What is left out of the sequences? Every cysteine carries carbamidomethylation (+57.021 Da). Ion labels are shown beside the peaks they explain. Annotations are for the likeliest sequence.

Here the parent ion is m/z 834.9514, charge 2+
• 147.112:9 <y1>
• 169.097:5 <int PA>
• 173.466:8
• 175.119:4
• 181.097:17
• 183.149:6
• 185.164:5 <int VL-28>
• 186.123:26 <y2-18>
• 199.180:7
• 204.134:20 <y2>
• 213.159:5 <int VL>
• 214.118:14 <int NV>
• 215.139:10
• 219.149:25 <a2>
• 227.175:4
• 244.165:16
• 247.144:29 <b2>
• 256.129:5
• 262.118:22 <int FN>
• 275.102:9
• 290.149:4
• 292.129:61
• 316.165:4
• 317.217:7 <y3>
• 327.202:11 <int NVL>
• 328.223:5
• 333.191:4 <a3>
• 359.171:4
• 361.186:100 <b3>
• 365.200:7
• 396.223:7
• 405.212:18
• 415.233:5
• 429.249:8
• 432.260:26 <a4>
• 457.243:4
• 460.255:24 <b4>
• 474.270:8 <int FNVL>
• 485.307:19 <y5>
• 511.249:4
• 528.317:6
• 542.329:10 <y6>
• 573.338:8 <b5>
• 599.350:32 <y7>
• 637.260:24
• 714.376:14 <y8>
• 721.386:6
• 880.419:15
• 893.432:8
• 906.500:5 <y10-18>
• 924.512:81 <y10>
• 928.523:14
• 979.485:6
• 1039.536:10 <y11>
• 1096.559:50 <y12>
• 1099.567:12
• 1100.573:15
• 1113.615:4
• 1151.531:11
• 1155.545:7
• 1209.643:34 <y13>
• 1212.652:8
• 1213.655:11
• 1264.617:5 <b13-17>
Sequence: VFNVLGDPIDGGPALGK (confidence 0.99)
Chemical formula: C76H121N19O23 | Calculated mass: 1667.8883 Da | Mass error: -0.0 ppm | Bond coverage: 13 of 16 | Precursor neutral mass: 1667.888 Da | Order not fixed by the main ion series: V1-F2, P8-I9, P13-A14

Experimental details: The peptides result from digestion with trypsin. Spectra were acquired by HCD fragmentation; the instrument was Orbitrap Fusion.